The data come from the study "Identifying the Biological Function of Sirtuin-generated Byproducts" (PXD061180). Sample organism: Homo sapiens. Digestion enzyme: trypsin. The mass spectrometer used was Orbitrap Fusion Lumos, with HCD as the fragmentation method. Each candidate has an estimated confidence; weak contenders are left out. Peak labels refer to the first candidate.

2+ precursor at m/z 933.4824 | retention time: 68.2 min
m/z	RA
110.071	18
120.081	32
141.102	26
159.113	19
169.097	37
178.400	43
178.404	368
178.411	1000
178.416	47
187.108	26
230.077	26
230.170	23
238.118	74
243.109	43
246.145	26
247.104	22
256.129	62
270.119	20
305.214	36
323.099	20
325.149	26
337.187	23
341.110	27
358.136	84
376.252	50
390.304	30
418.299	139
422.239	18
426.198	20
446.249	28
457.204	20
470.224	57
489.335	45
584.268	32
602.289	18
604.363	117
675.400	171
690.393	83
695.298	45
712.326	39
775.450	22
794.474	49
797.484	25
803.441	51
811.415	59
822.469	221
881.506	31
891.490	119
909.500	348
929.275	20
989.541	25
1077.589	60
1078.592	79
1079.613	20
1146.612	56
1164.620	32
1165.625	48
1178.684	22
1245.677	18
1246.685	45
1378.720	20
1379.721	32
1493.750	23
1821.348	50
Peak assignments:
m/z 246.15: y(2)
m/z 418.30: b(1)
m/z 489.34: b(2)
m/z 604.36: b(3)
m/z 675.40: b(4)
m/z 822.47: b(5)
m/z 909.50: b(6)
m/z 1077.59: b(8)
m/z 1164.62: b(9)
m/z 1378.72: b(11)
m/z 891.49: b(6)-H2O
m/z 1146.61: b(9)-H2O
m/z 1245.68: b(10)-H2O
m/z 390.30: a(1)
m/z 794.47: a(5)
m/z 881.51: a(6)
m/z 238.12: internal SPA-H2O
m/z 256.13: internal SPA
m/z 358.14: internal DNQ
m/z 457.20: internal VDNQ
m/z 470.22: internal PASVD
m/z 584.27: internal PASVDN
m/z 120.08: Imm-F
m/z 305.21: cleaved tag
m/z 1078.59: b(8) isotope
m/z 1379.72: b(11) isotope
Possible identities: {"[TMTpro]-IADAFSPASVDNQLN": "99%"}
Molecular formula: C75[13C]7H129N19[15N]2O28; Calculated monoisotopic mass: 1864.9491 Da; Precursor mass error: +0.6 ppm; Explained intensity: 44%; Bond coverage: 10 of 14; Protein match: Lipolysis-stimulated lipoprotein receptor (LSR, Q86X29); Position in protein: 136-150; Protein's organism: Homo sapiens; Stretches of unproven order: P7-A8, V10-D11, N12-Q13, L14-N15